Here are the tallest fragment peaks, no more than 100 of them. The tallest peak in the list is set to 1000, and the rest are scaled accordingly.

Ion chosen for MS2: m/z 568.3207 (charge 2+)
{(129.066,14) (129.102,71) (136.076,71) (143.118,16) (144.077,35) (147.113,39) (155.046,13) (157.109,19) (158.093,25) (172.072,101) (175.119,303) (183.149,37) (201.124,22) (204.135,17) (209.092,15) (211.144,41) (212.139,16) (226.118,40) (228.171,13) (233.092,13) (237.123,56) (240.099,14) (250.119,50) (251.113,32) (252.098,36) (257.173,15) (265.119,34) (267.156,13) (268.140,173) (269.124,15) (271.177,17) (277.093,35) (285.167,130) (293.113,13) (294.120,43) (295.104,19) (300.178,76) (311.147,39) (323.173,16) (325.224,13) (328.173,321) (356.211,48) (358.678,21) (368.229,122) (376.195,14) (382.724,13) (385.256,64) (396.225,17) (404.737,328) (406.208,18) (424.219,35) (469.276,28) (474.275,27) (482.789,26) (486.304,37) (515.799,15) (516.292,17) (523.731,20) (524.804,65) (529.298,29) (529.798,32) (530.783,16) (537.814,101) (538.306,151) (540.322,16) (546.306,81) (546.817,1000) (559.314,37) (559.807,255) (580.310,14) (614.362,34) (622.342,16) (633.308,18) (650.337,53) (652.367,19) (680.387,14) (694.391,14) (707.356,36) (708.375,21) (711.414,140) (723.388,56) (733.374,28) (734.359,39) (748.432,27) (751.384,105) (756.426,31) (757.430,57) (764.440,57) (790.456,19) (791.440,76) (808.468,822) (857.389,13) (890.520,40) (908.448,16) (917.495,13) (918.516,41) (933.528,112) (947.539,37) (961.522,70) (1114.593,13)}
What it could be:
1. (carb)-QRPPQTPLR - 99%
Formula: C48H82N18O14
Theoretical neutral mass: 1134.6258 Da
Mass error: +0.9 ppm
Matched intensity: 55%
Backbone bonds with an ion: 7 of 8
From protein: Constitutive coactivator of PPAR-gamma-like protein 1 (FAM120A, Q9NZB2)
Residues: 37-45
Observed mass: 1134.627 Da
Assigned peaks: a1 = 144.077; y1-H2O = 157.109; y1-NH3 = 158.093; b1 = 172.072; y1 = 175.119; int. PL-CO = 183.149; int. PL = 211.144; int. PQ = 226.118; y2-NH3 = 271.177; a2 = 300.178; b2-NH3 = 311.147; int. PPQ = 323.173; b2 = 328.173; y6++ = 356.211; y3-NH3 = 368.229; b6++ = 376.195; y3 = 385.256; y7-NH3++ = 396.225; y7++ = 404.737; int. PPQT = 424.219; y4-NH3 = 469.276; y8-NH3++ = 474.275; y8++ = 482.789; y4 = 486.304; prec-H2O++ = 559.314; prec-NH3++ = 559.807; y5 = 614.362; a5 = 622.342; b5-NH3 = 633.308; b5 = 650.337; y6-NH3 = 694.391; y6 = 711.414; a6 = 723.388; b6-H2O = 733.374; b6-NH3 = 734.359; b6 = 751.384; y7-H2O = 790.456; y7-NH3 = 791.440; y7 = 808.468; a8 = 933.528; y8-NH3 = 947.539; b8 = 961.522

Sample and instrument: The sample was taken from Homo sapiens. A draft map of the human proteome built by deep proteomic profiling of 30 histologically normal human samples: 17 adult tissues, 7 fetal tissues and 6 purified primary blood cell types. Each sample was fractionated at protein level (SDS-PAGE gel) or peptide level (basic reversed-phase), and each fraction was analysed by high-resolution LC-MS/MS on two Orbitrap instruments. Conditions of this sample: clinical group: histologically normal; time: adult; material: CD4+ T cells; extract: basic reversed-phase peptide fractionation; method: basic reversed-phase fractionation, LTQ Orbitrap Elite; fraction: 22. Cleavage enzyme: trypsin. For these spectra the fragmentation method was HCD.